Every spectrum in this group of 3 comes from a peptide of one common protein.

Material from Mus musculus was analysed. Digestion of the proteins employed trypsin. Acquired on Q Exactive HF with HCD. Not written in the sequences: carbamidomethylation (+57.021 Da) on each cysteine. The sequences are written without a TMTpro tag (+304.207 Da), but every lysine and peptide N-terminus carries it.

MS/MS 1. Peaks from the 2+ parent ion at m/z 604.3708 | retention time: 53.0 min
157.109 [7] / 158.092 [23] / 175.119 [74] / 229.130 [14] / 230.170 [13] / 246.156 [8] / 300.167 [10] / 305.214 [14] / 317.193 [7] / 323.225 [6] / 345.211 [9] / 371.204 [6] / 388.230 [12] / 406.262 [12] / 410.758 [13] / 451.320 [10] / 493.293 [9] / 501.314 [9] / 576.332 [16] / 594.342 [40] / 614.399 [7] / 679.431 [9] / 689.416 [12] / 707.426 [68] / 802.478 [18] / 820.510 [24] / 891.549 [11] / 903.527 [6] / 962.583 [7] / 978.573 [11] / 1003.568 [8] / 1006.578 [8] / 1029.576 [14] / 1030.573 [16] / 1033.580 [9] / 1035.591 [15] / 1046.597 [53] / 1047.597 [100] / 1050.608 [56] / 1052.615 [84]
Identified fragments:
  175.119 y1 +R
  246.156 y2 +A
  317.193 y3 +A
  388.230 y4 +A
  501.314 y5 +L
  614.399 y6 +I
  802.478 y8 +ST
  406.262 b1 +T
  493.293 b2 +S
  594.342 b3 +T
  707.426 b4 +I
  820.510 b5 +L
  891.549 b6 +A
  962.583 b7 +A
  157.109 y1-H2O
  158.092 y1-NH3
  229.130 y2-NH3
  300.167 y3-NH3
  371.204 y4-NH3
  576.332 b3-H2O
  689.416 b4-H2O
  679.431 a4
  305.214 cleaved tag
ID: TSTILAAAR 99%

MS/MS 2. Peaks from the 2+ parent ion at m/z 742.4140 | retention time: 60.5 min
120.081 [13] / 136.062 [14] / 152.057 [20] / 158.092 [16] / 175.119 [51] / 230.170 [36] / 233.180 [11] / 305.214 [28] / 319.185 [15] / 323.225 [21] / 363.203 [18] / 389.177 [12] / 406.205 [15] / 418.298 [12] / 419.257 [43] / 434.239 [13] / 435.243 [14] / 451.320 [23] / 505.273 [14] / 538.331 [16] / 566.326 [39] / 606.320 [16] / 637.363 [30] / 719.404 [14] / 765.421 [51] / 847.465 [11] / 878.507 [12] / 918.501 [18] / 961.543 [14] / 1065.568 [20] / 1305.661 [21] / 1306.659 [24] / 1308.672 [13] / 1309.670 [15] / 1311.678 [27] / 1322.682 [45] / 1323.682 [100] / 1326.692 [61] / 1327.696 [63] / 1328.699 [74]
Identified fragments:
  175.119 y1 +R
  406.205 y4 +SGS
  505.273 y5 +V
  606.320 y6 +T
  719.404 y7 +L
  847.465 y8 +Q
  918.501 y9 +A
  1065.568 y10 +F
  419.257 b1 +N
  566.326 b2 +F
  637.363 b3 +A
  765.421 b4 +Q
  878.507 b5 +L
  158.092 y1-NH3
  389.177 y4-NH3
  961.543 b6-H2O
  538.331 a2
  120.081 Imm-F
  305.214 cleaved tag
ID: NFAQLTVSGSR 99%

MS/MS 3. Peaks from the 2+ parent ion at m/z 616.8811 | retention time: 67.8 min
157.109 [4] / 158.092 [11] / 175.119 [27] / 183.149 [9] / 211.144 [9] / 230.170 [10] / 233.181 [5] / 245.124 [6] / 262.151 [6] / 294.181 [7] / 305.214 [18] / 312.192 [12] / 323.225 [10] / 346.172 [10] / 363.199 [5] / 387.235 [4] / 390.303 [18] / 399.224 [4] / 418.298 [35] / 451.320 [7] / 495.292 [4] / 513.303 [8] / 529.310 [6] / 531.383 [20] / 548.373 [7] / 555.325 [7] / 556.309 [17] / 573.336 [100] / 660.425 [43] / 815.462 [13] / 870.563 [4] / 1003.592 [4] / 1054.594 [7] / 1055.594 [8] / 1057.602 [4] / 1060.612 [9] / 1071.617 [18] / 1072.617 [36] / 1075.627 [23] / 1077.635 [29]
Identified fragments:
  175.119 y1 +R
  262.151 y2 +S
  363.199 y3 +T
  573.336 y5 +PL
  815.462 y7 +IE
  418.298 b1 +I
  531.383 b2 +I
  660.425 b3 +E
  870.563 b5 +PL
  157.109 y1-H2O
  158.092 y1-NH3
  245.124 y2-NH3
  346.172 y3-NH3
  555.325 y5-H2O
  556.309 y5-NH3
  390.303 a1
  183.149 internal-PL-CO
  211.144 internal-PL
  294.181 internal-PLT-H2O
  312.192 internal-PLT
  399.224 internal-PLTS
  305.214 cleaved tag
ID: IIEPLTSR 99%

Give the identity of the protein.
Replication factor C subunit 4 (Rfc4, Q99J62).

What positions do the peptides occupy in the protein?
TSTILAAAR (85-93), NFAQLTVSGSR (125-135), IIEPLTSR (186-193).

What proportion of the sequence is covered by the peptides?
The sequence coverage is 28 of 364 residues, equal to 8%.